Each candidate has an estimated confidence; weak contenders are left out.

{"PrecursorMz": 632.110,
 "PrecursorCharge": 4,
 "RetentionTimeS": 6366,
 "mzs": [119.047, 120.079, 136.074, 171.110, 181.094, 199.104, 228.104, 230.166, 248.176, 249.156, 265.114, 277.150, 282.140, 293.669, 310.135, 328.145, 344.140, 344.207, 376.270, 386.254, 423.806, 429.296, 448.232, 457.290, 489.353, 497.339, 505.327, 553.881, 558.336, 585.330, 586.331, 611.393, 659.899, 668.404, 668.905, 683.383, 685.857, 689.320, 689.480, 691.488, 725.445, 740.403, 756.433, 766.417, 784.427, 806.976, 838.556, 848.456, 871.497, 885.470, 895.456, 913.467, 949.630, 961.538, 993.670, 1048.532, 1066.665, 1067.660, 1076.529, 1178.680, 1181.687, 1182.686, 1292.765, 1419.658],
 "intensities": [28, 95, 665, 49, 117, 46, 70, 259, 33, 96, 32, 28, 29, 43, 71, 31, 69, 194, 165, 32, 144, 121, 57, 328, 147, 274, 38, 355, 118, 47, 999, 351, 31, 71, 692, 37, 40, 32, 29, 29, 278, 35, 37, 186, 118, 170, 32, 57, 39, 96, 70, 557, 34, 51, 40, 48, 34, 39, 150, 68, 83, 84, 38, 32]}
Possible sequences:
#1 (+229.16)-NIEPTEYIDDLFK(+229.16)LK(+229.16)	99%
Modified residues: a TMT 6/10/11-plex tag on the N-terminus, a TMT 6/10/11-plex tag on K13 and a TMT 6/10/11-plex tag on K15
Monoisotopic mass: 2524.4397 Da
Explained intensity: 87%
Cleavages seen: 14 of 14
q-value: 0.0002
From protein: Rap guanine nucleotide exchange factor 2 (Rapgef2, Q8CHG7)
Residues: 735-749
Measured neutral mass: 2524.411 Da
Stretches of unproven order: none
Annotated peaks:
imm. F: 120.08
imm. Y: 136.07
int PT-CO: 171.11
int PT-H2O: 181.09
int PT: 199.10
tag ion: 230.17
int YI-CO: 249.16
int YI: 277.15
int EPT-H2O: 310.14
int EPT: 328.15
int IDD: 344.14
b1: 344.21
y1: 376.27
y3^2+: 423.81
a2: 429.30
b2: 457.29
y2: 489.35
y4^2+: 497.34
int FK(+229.16): 505.33
y5^2+: 553.88
a3: 558.34
b3: 586.33
y6^2+: 611.39
y7-H2O^2+: 659.90
y7^2+: 668.91
b4: 683.38
y8^2+: 725.45
a5: 756.43
b5-H2O: 766.42
b5: 784.43
y9^2+: 806.98
y10^2+: 871.50
a6: 885.47
b6-H2O: 895.46
b6: 913.47
y12-H2O^2+: 961.54
y4: 993.67
a7: 1048.53
b7: 1076.53
b10: 1419.66

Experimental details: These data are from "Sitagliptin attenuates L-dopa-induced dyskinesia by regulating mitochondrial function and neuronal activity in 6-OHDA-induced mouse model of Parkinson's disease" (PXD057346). Derived from Mus musculus. The study tests whether sitagliptin, an antidiabetic drug, reduces L-dopa-induced dyskinesia in a mouse model of Parkinson's disease made by unilateral 6-OHDA lesion. Lesioned mice received L-dopa with vehicle or with sitagliptin for 11 days, and striatal proteomes were compared by TMT 11-plex labelling with high-pH fractionation. Experimental condition: run type: fraction series; material: striatum; mixed conditions: vehicle + L-dopa and sitagliptin + L-dopa; fraction: fraction 07. Digest: trypsin. Instrument: Orbitrap Exploris 240, HCD.